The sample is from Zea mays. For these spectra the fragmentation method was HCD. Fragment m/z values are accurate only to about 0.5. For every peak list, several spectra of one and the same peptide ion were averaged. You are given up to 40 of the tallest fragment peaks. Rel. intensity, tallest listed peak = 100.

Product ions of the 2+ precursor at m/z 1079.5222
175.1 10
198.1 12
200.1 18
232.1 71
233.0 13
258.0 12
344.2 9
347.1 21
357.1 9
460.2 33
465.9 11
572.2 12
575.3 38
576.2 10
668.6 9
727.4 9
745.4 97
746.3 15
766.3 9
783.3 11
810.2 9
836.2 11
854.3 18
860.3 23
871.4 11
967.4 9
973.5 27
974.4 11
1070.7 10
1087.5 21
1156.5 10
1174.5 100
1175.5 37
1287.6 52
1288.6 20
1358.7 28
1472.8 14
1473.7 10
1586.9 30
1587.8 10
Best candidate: GSAQEVNNAISNLDGIDLDGR (firm)
Formula: C87H144N28O36
Theoretical neutral mass: 2157.0298 Da
Backbone bonds with an ion: 15 of 20
Order not fixed by the main ion series: G1-Q4, E5-V6, G15-I16
Peak identities: {"y1+": 175.1, "y2+": 232.1, "y3+": 347.1, "y4+": 460.2, "y5+": 575.3, "y7+": 745.4, "y8+": 860.3, "y9+": 973.5, "y10+": 1087.5, "y11+": 1174.5, "y12+": 1287.6, "y13+": 1358.7, "y14+": 1472.8, "y15+": 1586.9, "b4+": 344.2, "b6+": 572.2, "b9+": 871.4, "y7-H2O+": 727.4, "y11-H2O+": 1156.5, "b3-H2O+": 198.1, "b8-NH3+": 783.3, "b9-NH3+": 854.3, "b10-NH3+": 967.4, "prec-H2O++": 1070.7, "y5+ isotope": 576.2, "y7+ isotope": 746.3, "y9+ isotope": 974.4, "y11+ isotope": 1175.5, "y12+ isotope": 1288.6, "y14+ isotope": 1473.7, "y15+ isotope": 1587.8}